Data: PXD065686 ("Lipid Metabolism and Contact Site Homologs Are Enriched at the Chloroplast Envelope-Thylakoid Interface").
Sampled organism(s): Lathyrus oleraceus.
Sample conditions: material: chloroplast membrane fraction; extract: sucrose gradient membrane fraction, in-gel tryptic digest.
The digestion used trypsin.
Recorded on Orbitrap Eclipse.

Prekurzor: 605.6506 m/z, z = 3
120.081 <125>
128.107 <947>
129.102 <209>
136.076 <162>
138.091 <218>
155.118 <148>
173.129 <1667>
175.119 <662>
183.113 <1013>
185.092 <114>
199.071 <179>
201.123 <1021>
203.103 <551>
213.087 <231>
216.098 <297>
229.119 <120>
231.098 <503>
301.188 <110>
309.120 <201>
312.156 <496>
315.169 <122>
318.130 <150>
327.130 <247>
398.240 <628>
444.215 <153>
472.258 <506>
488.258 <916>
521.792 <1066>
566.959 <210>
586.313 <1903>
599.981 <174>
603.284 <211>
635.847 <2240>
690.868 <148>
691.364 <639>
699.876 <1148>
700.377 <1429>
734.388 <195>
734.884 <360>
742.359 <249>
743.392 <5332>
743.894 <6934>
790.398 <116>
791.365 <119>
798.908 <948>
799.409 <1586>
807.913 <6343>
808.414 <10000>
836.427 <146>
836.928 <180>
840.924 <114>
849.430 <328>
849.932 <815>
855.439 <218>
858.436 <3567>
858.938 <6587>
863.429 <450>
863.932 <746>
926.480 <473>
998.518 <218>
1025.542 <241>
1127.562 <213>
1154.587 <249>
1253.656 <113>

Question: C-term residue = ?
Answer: The residue is arginine (R).

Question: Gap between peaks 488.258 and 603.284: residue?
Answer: Peak-to-peak difference 115.026; matches aspartate (D), residue mass 115.027.

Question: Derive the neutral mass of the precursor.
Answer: It comes to 1813.930 Da, via (m/z − 1.00728) × 3.

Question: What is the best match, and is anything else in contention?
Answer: VTESQVEVAIRDNAQR (very high, 99%)

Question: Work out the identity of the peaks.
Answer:
173.129  a2
175.119  y1
183.113  b2-H2O
201.123  b2
203.103  int TE-CO
213.087  int TE-H2O
216.098  int SQ
229.119  int VE
231.098  int TE
312.156  b3-H2O
315.169  int SQV
318.130  int TES
472.258  y8++
488.258  y4
521.792  y9++
586.313  y10++
603.284  y5
635.847  y11++
690.868  y12-H2O++
691.364  y12-NH3++
699.876  y12++
700.377  y12++ 13C
734.388  y13-H2O++
734.884  y13-NH3++
742.359  y6-NH3
743.392  y13++
743.894  y13++ 13C
798.908  y14-H2O++
799.409  y14-H2O++ 13C
807.913  y14++
808.414  y14++ 13C
849.430  y15-H2O++
849.932  y15-NH3++
855.439  y7-NH3
858.436  y15++
858.938  y15++ 13C
926.480  y8-NH3
1025.542  y9-NH3
1154.587  y10-NH3
1253.656  y11-NH3